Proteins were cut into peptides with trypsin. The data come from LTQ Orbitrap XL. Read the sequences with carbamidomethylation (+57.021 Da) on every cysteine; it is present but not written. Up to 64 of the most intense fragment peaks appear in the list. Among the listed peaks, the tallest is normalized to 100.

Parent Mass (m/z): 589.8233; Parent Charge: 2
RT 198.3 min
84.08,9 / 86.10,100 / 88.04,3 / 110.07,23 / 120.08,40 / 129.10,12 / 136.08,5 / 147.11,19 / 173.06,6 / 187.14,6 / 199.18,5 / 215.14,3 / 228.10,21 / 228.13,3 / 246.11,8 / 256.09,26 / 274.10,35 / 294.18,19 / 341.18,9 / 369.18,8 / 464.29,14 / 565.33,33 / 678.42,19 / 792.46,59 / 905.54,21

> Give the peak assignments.
84.08 [K-NH3 immonium]; 86.10 [L/I immonium]; 88.04 [a1]; 120.08 [F immonium]; 129.10 [y1-H2O]; 147.11 [y1]; 173.06 [b2]; 187.14 [int. TL-CO]; 215.14 [int. TL]; 228.13 [int. LN]; 246.11 [a3]; 256.09 [b3-H2O]; 274.10 [b3]; 294.18 [y2]; 369.18 [b4-H2O]; 464.29 [y4]; 565.33 [y5]; 678.42 [y6]; 792.46 [y7]; 905.54 [y8]

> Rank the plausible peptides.
- DGTLNLTGLFK (prob. 99%)

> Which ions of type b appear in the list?
b2 and b3.

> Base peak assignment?
The ion observed at m/z 86.10 is L/I immonium. It represents the immonium ion of leucine or isoleucine.

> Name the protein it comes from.
DUF748 domain-containing protein (PP_4704, Q88DW4), residues 114 to 124.